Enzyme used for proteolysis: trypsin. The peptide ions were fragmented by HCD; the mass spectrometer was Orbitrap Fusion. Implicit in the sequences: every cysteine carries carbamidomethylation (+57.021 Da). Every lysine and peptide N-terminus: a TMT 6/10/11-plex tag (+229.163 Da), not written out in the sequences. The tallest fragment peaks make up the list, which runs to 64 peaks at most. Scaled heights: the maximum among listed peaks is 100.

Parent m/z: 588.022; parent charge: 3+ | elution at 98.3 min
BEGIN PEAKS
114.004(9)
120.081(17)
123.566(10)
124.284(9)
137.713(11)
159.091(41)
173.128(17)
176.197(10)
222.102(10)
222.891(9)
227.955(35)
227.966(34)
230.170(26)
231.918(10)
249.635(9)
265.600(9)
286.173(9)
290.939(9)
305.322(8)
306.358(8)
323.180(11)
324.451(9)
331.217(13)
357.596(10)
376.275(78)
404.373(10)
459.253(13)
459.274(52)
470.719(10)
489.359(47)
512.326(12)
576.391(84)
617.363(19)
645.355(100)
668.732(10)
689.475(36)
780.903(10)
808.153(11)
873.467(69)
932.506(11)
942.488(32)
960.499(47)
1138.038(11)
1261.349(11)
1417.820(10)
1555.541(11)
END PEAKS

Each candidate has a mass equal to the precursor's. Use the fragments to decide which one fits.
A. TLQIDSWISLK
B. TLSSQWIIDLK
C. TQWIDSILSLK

The answer is C, TQWIDSILSLK. Matched b and y ions per candidate: 5 for A, 4 for B and 9 for C.

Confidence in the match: 99%
Matched peaks:
159.091  imm. W
230.170  whole tag
331.217  b1
376.275  y1
459.274  b2
489.359  y2
576.391  y3
617.363  a3
645.355  b3
689.475  y4
873.467  b5
932.506  a6
942.488  b6-H2O
960.499  b6